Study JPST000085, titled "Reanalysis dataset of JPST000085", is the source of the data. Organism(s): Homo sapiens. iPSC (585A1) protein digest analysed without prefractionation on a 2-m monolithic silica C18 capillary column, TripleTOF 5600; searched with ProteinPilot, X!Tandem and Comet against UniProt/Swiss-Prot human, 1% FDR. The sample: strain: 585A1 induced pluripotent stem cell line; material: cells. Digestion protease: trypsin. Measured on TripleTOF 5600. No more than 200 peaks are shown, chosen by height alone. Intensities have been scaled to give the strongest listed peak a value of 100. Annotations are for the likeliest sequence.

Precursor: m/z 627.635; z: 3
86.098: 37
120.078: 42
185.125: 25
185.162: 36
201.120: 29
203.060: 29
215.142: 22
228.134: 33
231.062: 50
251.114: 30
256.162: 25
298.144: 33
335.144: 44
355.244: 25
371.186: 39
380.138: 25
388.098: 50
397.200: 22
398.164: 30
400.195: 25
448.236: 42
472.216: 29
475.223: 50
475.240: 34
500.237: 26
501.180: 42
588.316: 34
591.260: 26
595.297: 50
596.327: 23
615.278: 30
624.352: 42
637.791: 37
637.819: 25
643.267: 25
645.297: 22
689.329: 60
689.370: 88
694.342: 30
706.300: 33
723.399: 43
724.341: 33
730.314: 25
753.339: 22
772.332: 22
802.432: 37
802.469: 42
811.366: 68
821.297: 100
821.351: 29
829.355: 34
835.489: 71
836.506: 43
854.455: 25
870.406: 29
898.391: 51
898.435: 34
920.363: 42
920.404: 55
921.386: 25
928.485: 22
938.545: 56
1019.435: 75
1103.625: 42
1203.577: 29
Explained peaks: 335.144 -> y2, 448.236 -> y3, 595.297 -> y4, 724.341 -> y5, 811.366 -> y6, 898.391 -> y7, 228.134 -> b2, 854.455 -> b8, 86.098 -> immonium L/I, 120.078 -> immonium F
Match: VQLVGLDEESSEFIC(+57.02)R (confidence 99%)
PTMs: carbamidomethylation on C15
Formula: C80H129N21O29S
Theoretical neutral mass: 1879.8986 Da
Bond coverage: 8 of 15
Taxon: Homo sapiens